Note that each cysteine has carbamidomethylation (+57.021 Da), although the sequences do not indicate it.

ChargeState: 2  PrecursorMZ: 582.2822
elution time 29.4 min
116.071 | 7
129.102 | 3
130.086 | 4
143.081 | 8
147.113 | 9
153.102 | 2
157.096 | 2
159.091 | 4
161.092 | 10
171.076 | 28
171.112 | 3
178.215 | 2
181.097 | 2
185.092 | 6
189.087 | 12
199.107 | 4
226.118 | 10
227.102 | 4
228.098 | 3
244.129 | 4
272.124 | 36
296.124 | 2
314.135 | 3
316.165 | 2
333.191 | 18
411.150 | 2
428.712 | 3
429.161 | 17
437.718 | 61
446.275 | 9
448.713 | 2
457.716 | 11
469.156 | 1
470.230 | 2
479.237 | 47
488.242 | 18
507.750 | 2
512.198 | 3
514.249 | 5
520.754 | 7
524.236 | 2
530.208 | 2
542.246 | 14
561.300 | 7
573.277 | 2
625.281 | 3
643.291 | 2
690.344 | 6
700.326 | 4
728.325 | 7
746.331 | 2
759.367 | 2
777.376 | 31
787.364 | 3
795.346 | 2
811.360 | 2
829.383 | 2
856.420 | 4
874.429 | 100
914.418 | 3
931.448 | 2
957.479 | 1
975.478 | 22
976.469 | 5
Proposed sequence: STTPSEDIWK
Estimated confidence: near certain
Mods: none
Error: -0.7 ppm
Matched intensity: 83%
Cleavages seen: 8 of 9
Measured neutral mass: 1162.550 Da
Stretches of unproven order: S1-T2
Fragment matches: 129.10 is y1-H2O, 130.09 is y1-NH3, 147.11 is y1, 157.10 is PS-CO internal, 159.09 is Imm-W, 161.09 is a2, 171.08 is b2-H2O, 171.11 is TP-CO internal, 181.10 is TP-H2O internal, 185.09 is PS internal, 189.09 is b2, 199.11 is TP internal, 272.12 is b3-H2O, 296.12 is PSE-H2O internal, 314.14 is PSE internal, 316.17 is y2-NH3, 333.19 is y2, 428.71 is y7-H2O 2+, 429.16 is PSED internal, 437.72 is y7 2+, 446.28 is y3, 479.24 is y8-H2O 2+, 488.24 is y8 2+, 542.25 is PSEDI internal, 561.30 is y4, 573.28 is precursor-H2O 2+, 690.34 is y5, 728.33 is PSEDIW internal, 759.37 is y6-H2O, 777.38 is y6, 856.42 is y7-H2O, 874.43 is y7, 975.48 is y8, 976.47 is y8 iso1

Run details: Synthetic tryptic peptide pools, 1 h LC gradient, Orbitrap Fusion Lumos, DDA with HCD, ion trap CID, ETD fragmentation methods. Sample conditions: run type: standard; material: synthetic tryptic peptide pool. Fragmentation | HCD. Sample: chemically synthesised peptides.